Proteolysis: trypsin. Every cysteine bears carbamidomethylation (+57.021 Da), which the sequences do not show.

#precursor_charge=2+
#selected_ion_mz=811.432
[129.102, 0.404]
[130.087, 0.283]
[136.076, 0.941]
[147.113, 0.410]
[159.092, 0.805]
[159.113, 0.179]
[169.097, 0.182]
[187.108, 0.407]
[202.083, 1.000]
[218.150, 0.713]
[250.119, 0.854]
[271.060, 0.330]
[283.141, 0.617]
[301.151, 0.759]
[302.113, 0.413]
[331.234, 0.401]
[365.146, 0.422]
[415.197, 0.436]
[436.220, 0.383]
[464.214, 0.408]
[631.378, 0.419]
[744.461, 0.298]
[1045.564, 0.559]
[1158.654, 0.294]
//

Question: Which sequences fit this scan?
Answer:
* VSNYIDWINSVIAK | very high, 99%

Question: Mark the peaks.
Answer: 129.10 = y1-H2O; 130.09 = y1-NH3; 136.08 = immonium Y; 147.11 = y1; 159.09 = immonium W; 159.11 = a2; 169.10 = b2-H2O; 187.11 = b2; 202.08 = SN internal; 218.15 = y2; 283.14 = b3-H2O; 301.15 = b3; 302.11 = DW internal; 331.23 = y3; 365.15 = SNY internal; 415.20 = IDW internal; 436.22 = a4; 464.21 = b4; 631.38 = y6; 744.46 = y7; 1045.56 = y9; 1158.65 = y10

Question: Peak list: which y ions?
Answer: y1, y2, y3, y6, y7, y9 and y10.

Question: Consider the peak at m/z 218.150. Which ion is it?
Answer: What appears at m/z 218.150 is y2, namely the last 2 residues (AK), charge 1+.

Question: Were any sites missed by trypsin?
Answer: None present.